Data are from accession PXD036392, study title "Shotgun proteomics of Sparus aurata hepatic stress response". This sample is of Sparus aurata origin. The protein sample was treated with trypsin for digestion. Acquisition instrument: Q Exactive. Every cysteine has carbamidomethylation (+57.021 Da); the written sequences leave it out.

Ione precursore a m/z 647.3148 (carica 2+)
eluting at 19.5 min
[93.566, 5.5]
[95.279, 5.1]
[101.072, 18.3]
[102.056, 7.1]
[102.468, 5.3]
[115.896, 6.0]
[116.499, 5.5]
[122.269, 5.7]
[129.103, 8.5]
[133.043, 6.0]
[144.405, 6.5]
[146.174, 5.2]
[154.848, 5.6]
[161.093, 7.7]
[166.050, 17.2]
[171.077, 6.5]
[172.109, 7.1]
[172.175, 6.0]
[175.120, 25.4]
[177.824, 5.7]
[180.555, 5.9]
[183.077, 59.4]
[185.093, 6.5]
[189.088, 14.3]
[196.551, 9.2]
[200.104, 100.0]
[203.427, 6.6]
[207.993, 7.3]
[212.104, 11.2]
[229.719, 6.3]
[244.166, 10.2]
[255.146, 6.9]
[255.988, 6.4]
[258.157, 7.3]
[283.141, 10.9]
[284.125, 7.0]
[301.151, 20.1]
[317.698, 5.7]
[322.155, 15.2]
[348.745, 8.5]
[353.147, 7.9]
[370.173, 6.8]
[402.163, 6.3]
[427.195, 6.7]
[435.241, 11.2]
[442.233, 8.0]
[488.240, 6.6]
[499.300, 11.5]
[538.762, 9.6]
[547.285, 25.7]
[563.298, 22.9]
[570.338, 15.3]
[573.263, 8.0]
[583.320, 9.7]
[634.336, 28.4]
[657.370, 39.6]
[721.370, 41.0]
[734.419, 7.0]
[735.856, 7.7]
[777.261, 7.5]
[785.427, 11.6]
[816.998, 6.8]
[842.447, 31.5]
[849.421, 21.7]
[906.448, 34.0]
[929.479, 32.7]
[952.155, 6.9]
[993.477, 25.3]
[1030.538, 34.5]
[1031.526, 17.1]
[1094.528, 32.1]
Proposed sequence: AQTSGQSAQIM[Oxidation]R, high, 99%
Mods: oxidation on M11
Formula: C50H88N18O20S
Explained intensity: 67%
Protein: Glycine--tRNA ligase (GARS1, A0A671WH87)
Residues: 398-409
Species: Sparus aurata
Neutral mass: 1292.615 Da
Order not shown by the fragments: A1-Q2
Fragment assignments: imm Q = 101.072, int TS-CO = 161.093, int TS-H2O = 171.077, a2 = 172.109, y1 = 175.120, b2-NH3 = 183.077, int TS = 189.088, b2 = 200.104, y2-CH4SO = 258.157, b3-H2O = 283.141, b3-NH3 = 284.125, b3 = 301.151, y2 = 322.155, b4-H2O = 370.173, b5-H2O = 427.195, y3 = 435.241, y9-H2O^2+ = 488.240, y4-CH4SO = 499.300, y10-H2O^2+ = 538.762, y4 = 563.298, y5-CH4SO = 570.338, b6 = 573.263, y5 = 634.336, y6-CH4SO = 657.370, y6 = 721.370, y7-CH4SO = 785.427, y8-CH4SO = 842.447, y7 = 849.421, y8 = 906.448, y9-CH4SO = 929.479, y9 = 993.477, y10 = 1094.528